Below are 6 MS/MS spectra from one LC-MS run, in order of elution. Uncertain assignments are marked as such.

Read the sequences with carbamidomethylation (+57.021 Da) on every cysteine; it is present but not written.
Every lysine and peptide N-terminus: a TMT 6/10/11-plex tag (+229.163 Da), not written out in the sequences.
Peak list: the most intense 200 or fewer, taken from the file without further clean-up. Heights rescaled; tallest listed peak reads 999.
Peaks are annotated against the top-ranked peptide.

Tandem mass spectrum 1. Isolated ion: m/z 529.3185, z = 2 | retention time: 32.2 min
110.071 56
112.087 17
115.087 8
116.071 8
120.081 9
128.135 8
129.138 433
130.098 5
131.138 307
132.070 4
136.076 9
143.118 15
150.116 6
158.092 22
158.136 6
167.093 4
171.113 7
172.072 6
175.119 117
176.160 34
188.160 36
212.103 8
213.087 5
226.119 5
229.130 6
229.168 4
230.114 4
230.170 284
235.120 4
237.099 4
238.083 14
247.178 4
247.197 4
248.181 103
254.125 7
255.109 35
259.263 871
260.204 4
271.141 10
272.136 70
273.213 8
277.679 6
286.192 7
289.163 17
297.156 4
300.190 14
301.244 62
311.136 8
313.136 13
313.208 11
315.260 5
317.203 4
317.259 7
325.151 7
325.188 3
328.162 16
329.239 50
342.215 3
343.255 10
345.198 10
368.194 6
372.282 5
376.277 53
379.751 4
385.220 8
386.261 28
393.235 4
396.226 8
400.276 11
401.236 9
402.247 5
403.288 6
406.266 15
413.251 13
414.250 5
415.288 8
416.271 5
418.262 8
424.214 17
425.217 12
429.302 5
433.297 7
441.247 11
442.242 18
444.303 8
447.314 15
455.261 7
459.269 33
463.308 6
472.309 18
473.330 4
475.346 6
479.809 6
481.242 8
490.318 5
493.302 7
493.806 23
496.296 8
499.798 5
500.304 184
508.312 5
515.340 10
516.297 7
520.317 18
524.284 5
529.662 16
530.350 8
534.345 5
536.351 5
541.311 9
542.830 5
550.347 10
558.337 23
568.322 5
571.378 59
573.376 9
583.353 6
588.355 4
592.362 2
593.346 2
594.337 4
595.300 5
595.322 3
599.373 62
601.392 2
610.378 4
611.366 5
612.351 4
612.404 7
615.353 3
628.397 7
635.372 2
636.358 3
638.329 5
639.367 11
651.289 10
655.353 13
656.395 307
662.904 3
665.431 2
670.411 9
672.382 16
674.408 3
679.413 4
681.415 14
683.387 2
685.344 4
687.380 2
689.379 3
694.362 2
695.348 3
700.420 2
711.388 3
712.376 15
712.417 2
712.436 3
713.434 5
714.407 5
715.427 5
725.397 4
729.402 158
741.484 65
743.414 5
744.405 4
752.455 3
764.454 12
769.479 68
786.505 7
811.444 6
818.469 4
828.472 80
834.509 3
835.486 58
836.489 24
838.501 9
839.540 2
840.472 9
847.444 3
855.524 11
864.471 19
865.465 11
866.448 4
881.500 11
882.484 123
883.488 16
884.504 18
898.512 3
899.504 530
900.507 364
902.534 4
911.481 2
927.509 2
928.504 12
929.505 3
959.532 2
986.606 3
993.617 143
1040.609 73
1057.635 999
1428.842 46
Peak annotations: 175.119 y1, 289.163 y2, 402.247 y3, 459.269 y4, 558.337 y5, 672.382 y6, 729.402 y7, 329.239 b1, 386.261 b2, 500.304 b3, 599.373 b4, 656.395 b5, 769.479 b6, 158.092 y1-NH3, 272.136 y2-NH3, 385.220 y3-NH3, 442.242 y4-NH3, 541.311 y5-NH3, 655.353 y6-NH3, 712.376 y7-NH3, 639.367 b5-NH3, 752.455 b6-NH3, 301.244 a1, 472.309 a3, 571.378 a4, 628.397 a5, 741.484 a6, 520.317 parent-H2O(2+), 1057.635 parent, 271.141 int GNV, 328.162 int GNVG, 112.087 R-NH3 immonium, 230.170 cleaved tag, 128.135 reporter ion, 129.138 reporter ion, 131.138 reporter ion
Proposed peptide: VGNVGINR - 0.99
Monoisotopic mass: 1056.6243 Da | Taxon: Bacillus subtilis | Specificity: one end was not made by the enzyme

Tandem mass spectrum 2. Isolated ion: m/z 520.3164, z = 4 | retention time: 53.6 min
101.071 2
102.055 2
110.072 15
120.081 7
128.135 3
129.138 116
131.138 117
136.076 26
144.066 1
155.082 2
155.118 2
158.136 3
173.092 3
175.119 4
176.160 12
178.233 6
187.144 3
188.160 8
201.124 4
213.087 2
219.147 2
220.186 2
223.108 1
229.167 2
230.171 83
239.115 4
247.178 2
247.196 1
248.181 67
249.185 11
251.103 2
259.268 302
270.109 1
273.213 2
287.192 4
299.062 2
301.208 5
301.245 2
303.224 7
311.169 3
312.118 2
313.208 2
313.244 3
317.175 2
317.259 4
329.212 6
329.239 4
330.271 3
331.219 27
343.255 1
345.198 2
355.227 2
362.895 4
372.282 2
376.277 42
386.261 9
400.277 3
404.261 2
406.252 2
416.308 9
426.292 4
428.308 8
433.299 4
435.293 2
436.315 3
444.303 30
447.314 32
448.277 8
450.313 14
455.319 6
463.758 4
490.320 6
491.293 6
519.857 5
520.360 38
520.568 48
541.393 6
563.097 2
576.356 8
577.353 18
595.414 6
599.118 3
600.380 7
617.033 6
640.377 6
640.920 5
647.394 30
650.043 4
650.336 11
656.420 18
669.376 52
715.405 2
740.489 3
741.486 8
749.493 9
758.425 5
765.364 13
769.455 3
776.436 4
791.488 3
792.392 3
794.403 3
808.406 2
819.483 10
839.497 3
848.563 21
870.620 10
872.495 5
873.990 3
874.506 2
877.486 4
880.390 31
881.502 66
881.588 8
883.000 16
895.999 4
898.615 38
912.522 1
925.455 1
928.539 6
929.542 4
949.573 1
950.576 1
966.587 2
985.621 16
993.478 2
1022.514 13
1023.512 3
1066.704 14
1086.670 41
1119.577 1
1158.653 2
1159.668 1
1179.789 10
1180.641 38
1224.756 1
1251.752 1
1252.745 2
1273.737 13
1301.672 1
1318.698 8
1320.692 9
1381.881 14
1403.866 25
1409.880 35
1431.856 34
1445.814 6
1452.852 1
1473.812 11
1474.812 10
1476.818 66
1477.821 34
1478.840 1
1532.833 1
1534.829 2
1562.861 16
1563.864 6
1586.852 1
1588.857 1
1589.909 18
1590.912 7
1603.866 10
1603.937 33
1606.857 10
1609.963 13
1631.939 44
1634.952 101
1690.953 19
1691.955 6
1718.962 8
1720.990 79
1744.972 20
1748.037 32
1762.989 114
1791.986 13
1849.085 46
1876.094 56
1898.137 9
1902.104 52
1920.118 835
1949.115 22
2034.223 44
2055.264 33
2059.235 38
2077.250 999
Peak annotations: 376.277 y1, 447.314 y2, 576.356 y3, 647.394 y4, 1180.641 y9, 769.455 y10(2+), 1634.952 y11, 1748.037 y12, 331.219 b1, 444.303 b2, 898.615 b4, 1066.704 b6, 1179.789 b7, 640.920 b8(2+), 1431.856 b9, 1631.939 b11, 426.292 b2-H2O, 881.588 b4-NH3, 303.224 a1, 416.308 a2, 870.620 a4, 1403.866 a9, 1603.937 a11, 102.055 E immonium, 230.171 cleaved tag, 128.135 reporter ion, 129.138 reporter ion, 131.138 reporter ion
Proposed peptide: TIPKPAITEAEAK plus a sodium ion in place of a proton (+21.982 Da), site not determined - 0.40; or none of these - 0.60

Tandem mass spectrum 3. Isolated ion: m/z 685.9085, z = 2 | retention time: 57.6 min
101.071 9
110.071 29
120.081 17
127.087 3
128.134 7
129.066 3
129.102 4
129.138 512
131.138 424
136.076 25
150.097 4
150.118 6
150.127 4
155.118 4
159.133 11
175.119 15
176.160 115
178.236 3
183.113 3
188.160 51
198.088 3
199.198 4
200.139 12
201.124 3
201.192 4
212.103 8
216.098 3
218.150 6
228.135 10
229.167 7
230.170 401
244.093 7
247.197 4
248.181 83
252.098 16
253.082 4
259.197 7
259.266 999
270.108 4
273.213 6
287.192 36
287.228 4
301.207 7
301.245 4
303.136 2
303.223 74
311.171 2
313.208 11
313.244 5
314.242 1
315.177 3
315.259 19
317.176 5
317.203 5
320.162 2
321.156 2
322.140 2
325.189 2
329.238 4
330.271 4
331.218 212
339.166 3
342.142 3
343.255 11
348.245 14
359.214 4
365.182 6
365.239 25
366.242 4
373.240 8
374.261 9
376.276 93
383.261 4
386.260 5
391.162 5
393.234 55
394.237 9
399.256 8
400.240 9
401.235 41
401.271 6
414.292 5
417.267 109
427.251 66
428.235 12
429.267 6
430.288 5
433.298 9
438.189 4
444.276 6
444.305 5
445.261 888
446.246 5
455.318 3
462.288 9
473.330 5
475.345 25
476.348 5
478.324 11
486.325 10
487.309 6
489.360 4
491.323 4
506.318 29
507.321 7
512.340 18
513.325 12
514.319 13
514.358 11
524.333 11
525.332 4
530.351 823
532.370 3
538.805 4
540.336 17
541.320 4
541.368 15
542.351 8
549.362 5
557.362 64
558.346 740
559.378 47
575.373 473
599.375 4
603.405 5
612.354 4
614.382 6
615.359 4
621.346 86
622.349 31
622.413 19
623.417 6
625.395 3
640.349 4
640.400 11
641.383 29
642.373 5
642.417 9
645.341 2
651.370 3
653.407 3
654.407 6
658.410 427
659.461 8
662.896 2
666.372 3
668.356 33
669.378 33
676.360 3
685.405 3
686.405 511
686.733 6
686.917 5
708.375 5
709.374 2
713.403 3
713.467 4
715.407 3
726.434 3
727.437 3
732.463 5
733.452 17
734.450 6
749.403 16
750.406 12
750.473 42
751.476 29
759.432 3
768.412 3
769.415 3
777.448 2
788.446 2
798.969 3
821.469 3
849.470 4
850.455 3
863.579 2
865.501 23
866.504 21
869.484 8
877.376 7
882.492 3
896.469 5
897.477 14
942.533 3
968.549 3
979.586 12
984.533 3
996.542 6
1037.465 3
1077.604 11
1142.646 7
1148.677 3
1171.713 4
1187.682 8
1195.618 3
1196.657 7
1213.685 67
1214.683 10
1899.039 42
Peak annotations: 376.276 y1, 475.345 y2, 622.413 y3, 750.473 y4, 865.501 y5, 393.234 b1, 506.318 b2, 621.346 b3, 749.403 b4, 896.469 b5, 732.463 y4-H2O, 733.452 y4-NH3, 365.239 a1, 478.324 a2, 101.071 Q immonium, 120.081 F immonium, 136.076 Y immonium, 230.170 cleaved tag, 128.134 reporter ion, 129.138 reporter ion, 131.138 reporter ion, 366.242 a1 iso1, 394.237 b1 iso1, 476.348 y2 iso1, 507.321 b2 iso1, 622.349 b3 iso1, 623.417 y3 iso1, 734.450 y4-NH3 iso1, 750.406 b4 iso1, 751.476 y4 iso1, 866.504 y5 iso1
Proposed peptide: YLN(deam)QFVK - 0.85; or none of these - 0.15
Monoisotopic mass: 1369.8011 Da | Taxon: Bacillus subtilis

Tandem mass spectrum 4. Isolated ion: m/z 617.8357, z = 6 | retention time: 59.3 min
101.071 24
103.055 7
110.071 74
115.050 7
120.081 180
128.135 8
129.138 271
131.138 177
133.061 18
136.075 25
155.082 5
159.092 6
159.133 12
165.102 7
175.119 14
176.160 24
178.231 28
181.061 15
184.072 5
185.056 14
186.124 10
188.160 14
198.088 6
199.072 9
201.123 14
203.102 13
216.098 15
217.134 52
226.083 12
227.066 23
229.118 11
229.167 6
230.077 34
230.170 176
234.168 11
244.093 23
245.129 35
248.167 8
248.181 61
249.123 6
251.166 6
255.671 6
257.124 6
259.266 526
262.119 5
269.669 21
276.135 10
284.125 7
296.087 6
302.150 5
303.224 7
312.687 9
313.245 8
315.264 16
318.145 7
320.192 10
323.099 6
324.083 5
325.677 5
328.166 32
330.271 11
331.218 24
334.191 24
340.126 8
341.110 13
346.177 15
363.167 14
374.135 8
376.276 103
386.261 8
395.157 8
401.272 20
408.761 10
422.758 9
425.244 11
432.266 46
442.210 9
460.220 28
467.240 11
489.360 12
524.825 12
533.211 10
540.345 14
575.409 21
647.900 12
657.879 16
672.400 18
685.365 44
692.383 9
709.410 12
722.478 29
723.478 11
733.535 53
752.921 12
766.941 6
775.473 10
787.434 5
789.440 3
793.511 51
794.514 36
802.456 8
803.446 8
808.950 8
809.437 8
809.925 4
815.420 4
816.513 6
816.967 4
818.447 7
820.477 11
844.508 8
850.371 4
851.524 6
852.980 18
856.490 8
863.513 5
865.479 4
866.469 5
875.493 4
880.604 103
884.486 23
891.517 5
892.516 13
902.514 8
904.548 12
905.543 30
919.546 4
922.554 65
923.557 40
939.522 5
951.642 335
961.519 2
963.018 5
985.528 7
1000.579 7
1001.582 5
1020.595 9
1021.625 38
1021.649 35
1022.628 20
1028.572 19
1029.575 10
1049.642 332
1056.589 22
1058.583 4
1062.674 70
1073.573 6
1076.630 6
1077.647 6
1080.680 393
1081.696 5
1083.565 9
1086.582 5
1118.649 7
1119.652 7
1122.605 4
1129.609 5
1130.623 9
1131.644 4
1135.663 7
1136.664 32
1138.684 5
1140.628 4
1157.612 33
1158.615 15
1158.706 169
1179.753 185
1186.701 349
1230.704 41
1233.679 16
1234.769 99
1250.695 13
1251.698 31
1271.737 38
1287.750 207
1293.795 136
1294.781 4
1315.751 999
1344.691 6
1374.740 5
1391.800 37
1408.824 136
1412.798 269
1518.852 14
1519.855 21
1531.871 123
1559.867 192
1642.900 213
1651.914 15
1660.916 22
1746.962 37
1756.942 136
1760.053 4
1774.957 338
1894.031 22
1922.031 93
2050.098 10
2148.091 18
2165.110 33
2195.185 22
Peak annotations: 376.276 y1, 733.535 y2, 880.604 y3, 951.642 y4, 1080.680 y5, 1179.753 y6, 1293.795 y7, 1408.824 y8, 1651.914 y10, 331.218 b1, 432.266 b2, 692.383 b4, 1049.642 b5, 1186.701 b6, 1315.751 b7, 1412.798 b8, 1559.867 b9, 1660.916 b10, 1774.957 b11, 1922.031 b12, 961.519 b12(2+), 2050.098 b13, 2165.110 b14, 1062.674 y5-H2O, 1391.800 y8-NH3, 1519.855 y9-NH3, 1642.900 b10-H2O, 1756.942 b11-H2O, 2148.091 b14-NH3, 303.224 a1, 1021.649 a5, 1158.706 a6, 1287.750 a7, 1531.871 a9, 1746.962 a11, 1894.031 a12, 198.088 int TN-H2O, 201.123 int VE-CO, 216.098 int TN, 217.134 int PF-CO, 229.118 int VE, 230.077 int N(deam)N, 244.093 int QD, 245.129 int PF, 249.123 int FT, 262.119 int NF, 276.135 int FQ, 328.166 int PFT-H2O, 346.177 int PFT, 363.167 int FTN, 460.220 int PFTN, 787.434 int YKHE, 884.486 int PYKHE, 101.071 Q immonium, 110.071 H immonium, 120.081 F immonium, 136.075 Y immonium, 230.170 cleaved tag, 128.135 reporter ion, 129.138 reporter ion, 131.138 reporter ion
Proposed peptide: TTPYKHEPFTNFQDQN(deam)NVEAFKK at M+1 - 0.85; or none of these - 0.15
Monoisotopic mass: 3699.9708 Da | Taxon: Bacillus subtilis

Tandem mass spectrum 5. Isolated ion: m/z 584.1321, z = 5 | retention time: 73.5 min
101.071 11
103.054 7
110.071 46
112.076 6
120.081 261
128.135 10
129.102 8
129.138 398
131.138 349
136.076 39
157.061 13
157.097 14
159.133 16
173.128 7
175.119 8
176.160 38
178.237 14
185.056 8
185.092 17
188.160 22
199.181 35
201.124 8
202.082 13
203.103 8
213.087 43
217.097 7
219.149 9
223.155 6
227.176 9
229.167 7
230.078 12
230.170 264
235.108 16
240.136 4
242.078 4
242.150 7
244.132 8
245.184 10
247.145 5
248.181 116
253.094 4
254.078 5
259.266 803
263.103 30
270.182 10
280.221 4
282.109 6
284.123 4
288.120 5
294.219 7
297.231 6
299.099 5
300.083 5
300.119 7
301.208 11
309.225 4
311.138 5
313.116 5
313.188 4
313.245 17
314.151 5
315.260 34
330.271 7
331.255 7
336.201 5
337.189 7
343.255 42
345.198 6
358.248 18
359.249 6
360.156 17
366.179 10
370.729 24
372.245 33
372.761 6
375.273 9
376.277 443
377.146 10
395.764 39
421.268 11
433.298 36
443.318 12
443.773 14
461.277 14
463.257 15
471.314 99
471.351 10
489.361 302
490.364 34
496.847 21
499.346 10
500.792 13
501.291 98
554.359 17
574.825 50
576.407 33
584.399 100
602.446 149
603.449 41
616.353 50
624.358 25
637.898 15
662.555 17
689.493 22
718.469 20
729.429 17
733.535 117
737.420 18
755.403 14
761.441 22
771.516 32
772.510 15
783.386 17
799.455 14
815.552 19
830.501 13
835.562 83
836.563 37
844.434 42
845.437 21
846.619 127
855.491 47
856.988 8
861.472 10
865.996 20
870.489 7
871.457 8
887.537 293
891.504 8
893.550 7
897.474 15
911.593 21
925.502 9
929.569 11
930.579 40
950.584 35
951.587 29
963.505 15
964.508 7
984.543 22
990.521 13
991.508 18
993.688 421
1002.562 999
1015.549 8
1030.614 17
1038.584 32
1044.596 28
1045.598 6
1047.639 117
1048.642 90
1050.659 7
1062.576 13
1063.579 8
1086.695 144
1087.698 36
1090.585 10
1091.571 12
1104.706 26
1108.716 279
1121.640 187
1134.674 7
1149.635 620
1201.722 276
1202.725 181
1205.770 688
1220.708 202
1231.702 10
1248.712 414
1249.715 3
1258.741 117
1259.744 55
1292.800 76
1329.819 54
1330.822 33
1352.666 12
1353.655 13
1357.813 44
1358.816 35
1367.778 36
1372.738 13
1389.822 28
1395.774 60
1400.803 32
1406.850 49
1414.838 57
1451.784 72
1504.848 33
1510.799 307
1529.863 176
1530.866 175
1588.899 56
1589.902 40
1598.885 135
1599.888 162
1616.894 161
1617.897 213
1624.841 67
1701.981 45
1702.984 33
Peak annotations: 376.277 y1, 733.535 y2, 245.184 y2(3+), 846.619 y3, 993.688 y4, 1108.716 y5, 1205.770 y6, 1292.800 y7, 1406.850 y8, 761.441 y9(2+), 1015.549 y13(2+), 294.219 b1(2+), 358.248 b2(2+), 772.510 b3, 887.537 b4, 1002.562 b5, 1149.635 b6, 1248.712 b7, 1395.774 b8, 1510.799 b9, 1624.841 b10, 637.898 y7-H2O(2+), 1389.822 y8-NH3, 1504.848 y9-NH3, 1121.640 a6, 1220.708 a7, 1367.778 a8, 157.097 int SP-CO, 185.092 int SP, 202.082 int NS, 213.087 int PD, 219.149 int FV-CO, 230.078 int DN, 235.108 int DF-CO, 247.145 int FV, 263.103 int DF, 282.109 int SPD-H2O, 300.119 int SPD, 360.156 int PDF, 377.146 int FDN, 471.351 int LK, 830.501 int PDFLK, 101.071 Q immonium, 120.081 F immonium, 230.170 cleaved tag, 128.135 reporter ion, 129.138 reporter ion, 131.138 reporter ion, 1249.715 b7 iso1
Proposed peptide: KQGN(deam)DFVFDNSPDFLKK - 0.98
Monoisotopic mass: 2915.6204 Da | Taxon: Bacillus subtilis

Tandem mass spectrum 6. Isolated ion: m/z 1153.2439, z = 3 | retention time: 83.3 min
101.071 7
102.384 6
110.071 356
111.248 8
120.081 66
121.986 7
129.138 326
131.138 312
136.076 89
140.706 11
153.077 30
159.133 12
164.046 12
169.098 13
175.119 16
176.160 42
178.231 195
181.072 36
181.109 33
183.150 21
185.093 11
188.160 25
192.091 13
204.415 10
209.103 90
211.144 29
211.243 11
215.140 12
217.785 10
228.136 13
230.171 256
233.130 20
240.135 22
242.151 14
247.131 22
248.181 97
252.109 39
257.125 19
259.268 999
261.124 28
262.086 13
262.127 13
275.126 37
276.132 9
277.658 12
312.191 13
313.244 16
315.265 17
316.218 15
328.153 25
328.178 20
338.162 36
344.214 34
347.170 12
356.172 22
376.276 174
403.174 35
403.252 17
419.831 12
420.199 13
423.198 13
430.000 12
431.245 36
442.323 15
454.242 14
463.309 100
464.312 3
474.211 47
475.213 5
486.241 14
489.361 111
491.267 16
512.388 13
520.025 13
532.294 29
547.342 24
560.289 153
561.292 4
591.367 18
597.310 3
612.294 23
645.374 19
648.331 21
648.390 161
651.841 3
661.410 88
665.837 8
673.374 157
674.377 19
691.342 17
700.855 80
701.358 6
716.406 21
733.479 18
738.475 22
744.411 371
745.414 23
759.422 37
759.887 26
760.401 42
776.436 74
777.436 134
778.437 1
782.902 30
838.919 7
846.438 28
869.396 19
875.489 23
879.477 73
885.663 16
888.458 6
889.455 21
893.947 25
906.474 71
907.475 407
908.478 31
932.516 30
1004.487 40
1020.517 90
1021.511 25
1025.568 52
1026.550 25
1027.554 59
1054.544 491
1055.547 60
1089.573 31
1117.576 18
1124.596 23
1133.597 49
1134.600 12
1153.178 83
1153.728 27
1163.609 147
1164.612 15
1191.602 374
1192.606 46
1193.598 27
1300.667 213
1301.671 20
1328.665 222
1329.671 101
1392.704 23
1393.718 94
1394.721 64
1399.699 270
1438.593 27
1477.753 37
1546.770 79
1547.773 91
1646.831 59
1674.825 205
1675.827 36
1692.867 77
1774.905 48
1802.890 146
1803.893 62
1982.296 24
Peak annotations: 376.276 y1, 463.309 y2, 591.367 y3, 648.390 y4, 777.436 y5, 906.474 y6, 1020.517 y7, 1133.597 y8, 1393.718 y10, 344.214 b1, 431.245 b2, 560.289 b3, 673.374 b4, 744.411 b5, 907.475 b6, 1054.544 b7, 1191.602 b8, 1328.665 b9, 1399.699 b10, 1546.770 b11, 1674.825 b12, 1802.890 b13, 759.422 y5-H2O, 760.401 y5-NH3, 888.458 y6-H2O, 691.342 b10-H2O(2+), 316.218 a1, 403.252 a2, 532.294 a3, 645.374 a4, 879.477 a6, 1026.550 a7, 1163.609 a8, 1300.667 a9, 1646.831 a12, 181.109 int HA-CO, 209.103 int HA, 228.136 int LN, 233.130 int PY-CO, 242.151 int QI, 247.131 int HH-CO, 257.125 int QQ, 261.124 int PY, 275.126 int HH, 347.170 int AFQ, 356.172 int HAF, 486.241 int QIM(ox)P, 101.071 Q immonium, 110.071 H immonium, 120.081 F immonium, 136.076 Y immonium, 230.171 cleaved tag, 129.138 reporter ion, 131.138 reporter ion, 276.132 int HH iso1, 464.312 y2 iso1, 561.292 b3 iso1, 674.377 b4 iso1, 745.414 b5 iso1, 778.437 y5 iso1, 889.455 y6-H2O iso1, 908.478 b6 iso1, 1027.554 a7 iso1, 1055.547 b7 iso1, 1134.600 y8 iso1, 1164.612 a8 iso1, 1192.606 b8 iso1, 1301.671 a9 iso1, 1329.671 b9 iso1, 1394.721 y10 iso1, 1547.773 b11 iso1, 1675.827 b12 iso1, 1803.893 b13 iso1
Proposed peptide: NSELAYFHHAFQQIM(ox)PYLNEEGQSK at M+2 - 0.99
Monoisotopic mass: 3454.7022 Da | Taxon: Bacillus subtilis

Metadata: The material is from Bacillus subtilis PY79. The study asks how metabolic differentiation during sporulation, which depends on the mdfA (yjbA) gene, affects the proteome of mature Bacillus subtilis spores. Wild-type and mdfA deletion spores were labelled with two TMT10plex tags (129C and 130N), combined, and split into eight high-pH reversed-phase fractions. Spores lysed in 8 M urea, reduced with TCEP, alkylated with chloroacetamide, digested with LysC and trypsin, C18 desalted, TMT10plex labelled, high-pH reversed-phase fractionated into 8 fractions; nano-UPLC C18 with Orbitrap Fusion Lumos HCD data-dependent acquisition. Experimental condition: strain: PY79; material: mature spores; extract: high pH reversed-phase peptide fraction; fraction: 5. Protease for the digest: trypsin.